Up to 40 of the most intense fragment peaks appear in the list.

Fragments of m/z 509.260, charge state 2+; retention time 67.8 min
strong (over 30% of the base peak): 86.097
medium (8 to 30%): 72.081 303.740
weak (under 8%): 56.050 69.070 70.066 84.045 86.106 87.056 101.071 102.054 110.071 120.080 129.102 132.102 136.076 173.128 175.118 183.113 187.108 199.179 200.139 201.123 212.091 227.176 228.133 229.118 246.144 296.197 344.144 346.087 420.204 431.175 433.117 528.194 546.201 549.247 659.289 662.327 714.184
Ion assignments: 86.097 imm(L/I), 87.056 imm(N), 132.102 y1, 173.128 a2, 183.113 b2-H2O, 199.179 internal IL-CO, 201.123 b2, 227.176 internal IL, 228.133 y2-H2O, 229.118 y2-NH3, 246.144 y2, 344.144 internal DDI, 346.087 internal DDD, 431.175 b4, 433.117 internal SDDD, 528.194 b5-H2O, 546.201 b5, 659.289 b6
Suggested sequence: ISDDDILNL
ID confidence: firm, 99%
PTMs: none
Chemical formula: C43H72N10O18
Calculated mass: 1016.5026 Da
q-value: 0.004
Observed mass: 1016.505 Da
Termini: one end was not made by the enzyme
Residues the ladder does not order: I1-S2

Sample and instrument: The sample under study is from Fructobacillus tropaeoli. Conditions of this sample: strain: CRL 2034; material: cell-free extract; medium: MRSf; time: 24 h growth; extract: size-exclusion chromatography selenium peak fraction, trypsin digest. The digestion used trypsin. Fragmentation was carried out by HCD, with Q Exactive HF as the instrument.